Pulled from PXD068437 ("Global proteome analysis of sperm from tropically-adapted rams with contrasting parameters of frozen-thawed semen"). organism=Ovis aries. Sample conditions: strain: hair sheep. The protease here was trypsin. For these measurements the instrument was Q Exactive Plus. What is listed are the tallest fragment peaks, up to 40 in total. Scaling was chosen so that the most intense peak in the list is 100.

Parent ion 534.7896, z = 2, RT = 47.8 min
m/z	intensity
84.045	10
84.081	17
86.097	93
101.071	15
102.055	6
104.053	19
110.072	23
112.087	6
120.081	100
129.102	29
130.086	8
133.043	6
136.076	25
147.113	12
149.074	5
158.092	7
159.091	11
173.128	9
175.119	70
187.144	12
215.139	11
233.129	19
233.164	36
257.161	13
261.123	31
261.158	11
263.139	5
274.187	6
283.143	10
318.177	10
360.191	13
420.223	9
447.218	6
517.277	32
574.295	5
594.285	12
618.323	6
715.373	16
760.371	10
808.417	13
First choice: FITIFEGNK
Estimated probability: 0.99
Modified residues: none
Elemental formula: C51H77N11O14
Calculated monoisotopic mass: 1067.5651 Da
Share of listed intensity explained: 48%
Backbone bonds with an ion: 6 of 8
From protein: Fibrous sheath interacting protein 2 (FSIP2, A0AC11DI83)
Residues: 6874-6882
Taxon: Ovis aries
Neutral mass: 1067.565 Da
Annotated peaks: 147.113 = y1+, 318.177 = y3+, 447.218 = y4+, 594.285 = y5+, 261.158 = b2+, 808.417 = b7+, 129.102 = y1-H2O+, 130.086 = y1-NH3+, 233.164 = a2+, 84.045 = imm E-H2O, 84.081 = imm K-NH3, 86.097 = imm L/I, 102.055 = imm E, 120.081 = imm F